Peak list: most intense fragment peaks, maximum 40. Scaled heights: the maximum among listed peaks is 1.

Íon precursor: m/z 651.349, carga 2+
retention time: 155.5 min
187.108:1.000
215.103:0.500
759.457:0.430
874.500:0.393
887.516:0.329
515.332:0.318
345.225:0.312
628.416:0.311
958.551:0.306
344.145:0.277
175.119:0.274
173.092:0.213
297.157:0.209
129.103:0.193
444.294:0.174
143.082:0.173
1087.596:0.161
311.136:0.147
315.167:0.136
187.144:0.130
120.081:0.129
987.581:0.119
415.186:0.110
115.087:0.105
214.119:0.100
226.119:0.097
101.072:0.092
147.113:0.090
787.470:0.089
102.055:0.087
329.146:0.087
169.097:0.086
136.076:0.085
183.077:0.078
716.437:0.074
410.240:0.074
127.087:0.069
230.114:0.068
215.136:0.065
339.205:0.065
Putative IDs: {"DVEAQMLAVGIR": "high, 99%"}
Modified residues: none; Formula: C55H96N16O18S; Bonds covered: 9 of 11; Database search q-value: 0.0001; Precursor neutral mass: 1300.683 Da
Ion assignments:
175.119  y1
345.225  y3
444.294  y4
515.332  y5
628.416  y6
759.457  y7
887.516  y8
958.551  y9
1087.596  y10
215.103  b2
344.145  b3
415.186  b4
187.108  a2
311.136  int(EAQ-H2O)
329.146  int(EAQ)
101.072  immonium Q
102.055  immonium E
Likely interfering peptide: AAATISANAATIVK, charge 2, m/z 651.38; its peaks: b2 143.082, y1 147.113, b3 214.119, b4 315.167, y7 716.437, y8 787.470, y9 874.500, y10 987.581

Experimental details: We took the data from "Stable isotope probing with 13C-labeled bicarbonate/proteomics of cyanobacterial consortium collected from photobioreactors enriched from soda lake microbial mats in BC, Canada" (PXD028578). Recorded for this sample: organism: cyanobacterial consortium (Candidatus Phormidium alkaliphilum with heterotrophic bacteria); material: cell pellet; treatment: 13C-bicarbonate (2% 13C); setting: stirred photobioreactor, 16:8 h light:dark. Digestion protease: trypsin. Instrument: Q Exactive; fragmentation: HCD.